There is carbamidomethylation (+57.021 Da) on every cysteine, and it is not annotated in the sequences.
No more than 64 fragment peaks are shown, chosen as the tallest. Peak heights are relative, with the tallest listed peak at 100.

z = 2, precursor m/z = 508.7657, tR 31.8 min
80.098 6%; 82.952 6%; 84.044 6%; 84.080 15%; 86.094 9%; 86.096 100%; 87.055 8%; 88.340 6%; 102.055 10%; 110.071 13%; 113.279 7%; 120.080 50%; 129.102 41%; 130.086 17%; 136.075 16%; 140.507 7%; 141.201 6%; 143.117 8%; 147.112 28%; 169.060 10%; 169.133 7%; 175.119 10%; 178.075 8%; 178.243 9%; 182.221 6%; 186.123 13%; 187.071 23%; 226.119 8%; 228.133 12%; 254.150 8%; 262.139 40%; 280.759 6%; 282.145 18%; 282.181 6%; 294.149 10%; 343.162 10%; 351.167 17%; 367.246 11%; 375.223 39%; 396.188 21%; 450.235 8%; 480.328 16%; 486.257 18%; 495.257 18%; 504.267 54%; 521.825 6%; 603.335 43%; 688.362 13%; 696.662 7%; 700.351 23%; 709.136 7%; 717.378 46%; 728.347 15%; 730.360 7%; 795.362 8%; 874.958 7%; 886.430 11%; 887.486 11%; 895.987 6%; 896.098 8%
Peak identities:
ion	m/z
imm L/I	86.096
y4	504.267
y6	717.378
y5	603.335
y1-H2O	129.102
y2	262.139
y3	375.223
y1	147.112
b2	187.071
y6-NH3	700.351
b4-H2O	396.188
b5-H2O	495.257
y4-H2O	486.257
b3-H2O	282.145
y1-NH3	130.086
imm K-NH3	84.080
internal-LN	228.133
y8	887.486
internal-NVE	343.162
b2-H2O	169.060
a1	102.055
imm N	87.055
imm E-H2O	84.044
Possible identities:
1) EGLNVELDK (99%)
Formula: C43H73N11O17
Mass error: -1.7 ppm
Share of listed intensity explained: 62%
Bond coverage: 8 of 8
Organism: Prevotella intermedia
Residues the ladder does not order: none

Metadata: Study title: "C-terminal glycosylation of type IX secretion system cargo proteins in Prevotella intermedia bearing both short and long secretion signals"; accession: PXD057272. Sample species: Prevotella intermedia ATCC 25611 = DSM 20706. Sample details: strain: ATCC 25611; medium: brain-heart infusion and tryptic soy broth with hemin, vitamin K and cysteine; time: 24 h growth. The digestion used trypsin. The data come from Orbitrap Fusion Lumos.